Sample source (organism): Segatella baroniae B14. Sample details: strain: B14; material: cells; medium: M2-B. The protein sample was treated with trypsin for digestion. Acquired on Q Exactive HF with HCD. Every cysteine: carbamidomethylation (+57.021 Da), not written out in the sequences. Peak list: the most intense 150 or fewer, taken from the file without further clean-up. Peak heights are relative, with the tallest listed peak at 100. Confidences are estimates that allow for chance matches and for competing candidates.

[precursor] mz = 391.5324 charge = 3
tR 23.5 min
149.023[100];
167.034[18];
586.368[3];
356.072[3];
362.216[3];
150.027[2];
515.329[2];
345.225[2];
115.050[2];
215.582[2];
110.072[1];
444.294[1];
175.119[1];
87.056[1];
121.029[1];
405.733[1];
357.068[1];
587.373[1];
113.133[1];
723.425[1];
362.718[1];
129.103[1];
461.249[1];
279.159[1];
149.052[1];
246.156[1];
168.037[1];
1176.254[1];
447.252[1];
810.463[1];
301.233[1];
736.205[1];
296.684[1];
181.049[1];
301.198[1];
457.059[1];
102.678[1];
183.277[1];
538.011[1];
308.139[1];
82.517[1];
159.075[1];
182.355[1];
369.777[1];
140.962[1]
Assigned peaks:
mz,ion
87.056,a2
110.072,imm(H)
115.050,b2
175.119,y1
246.156,y2
345.225,y3
362.216,y7++
362.718,y7++ iso1
405.733,y8++
444.294,y4
447.252,y9-H2O++
515.329,y5
586.368,y6
587.373,y6 iso1
723.425,y7
810.463,y8
Peptide call: GGM[Oxidation]TSHAAVVAR
ID confidence: 90%
Mods: oxidation on M3
Chemical formula: C47H81N17O16S
Calculated mass: 1171.5768 Da
Explained intensity: 13%
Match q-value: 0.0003
Source protein: Pyruvate, phosphate dikinase (ppdK, D8DWY7)
Residues: 484-495
Neutral mass: 1171.575 Da